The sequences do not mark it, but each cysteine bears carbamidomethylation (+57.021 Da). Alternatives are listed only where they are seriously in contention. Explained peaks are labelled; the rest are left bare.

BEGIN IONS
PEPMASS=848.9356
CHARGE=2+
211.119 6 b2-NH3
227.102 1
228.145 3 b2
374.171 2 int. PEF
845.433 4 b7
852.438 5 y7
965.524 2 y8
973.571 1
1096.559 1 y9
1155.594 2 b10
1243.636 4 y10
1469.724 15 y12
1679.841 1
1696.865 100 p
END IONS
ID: ARPEFMLPVNFYGR
Estimated probability: 90%
Chemical formula: C79H117N21O19S; Monoisotopic mass: 1695.8555 Da; Error: +0.7 ppm; Matched intensity: 98%; Bond coverage: 6 of 13; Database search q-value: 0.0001; Residues whose order the peaks leave open: A1-R2, P3-E4, P8-N10, F11-R14

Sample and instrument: Species in the dataset: Spodoptera frugiperda and Trichoplusia ni. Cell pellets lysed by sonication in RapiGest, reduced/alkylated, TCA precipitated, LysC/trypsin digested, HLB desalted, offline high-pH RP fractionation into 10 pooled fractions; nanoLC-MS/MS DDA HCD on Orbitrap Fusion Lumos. Sample details: strain: High Five; material: cells; extract: tryptic peptides, high pH reversed-phase prefractionated; method: MaxQuant Andromeda peak list, HCD FTMS. Digestion protease: trypsin. Multiply charged fragments may be listed at their singly charged m/z, since the data were charge-deconvoluted.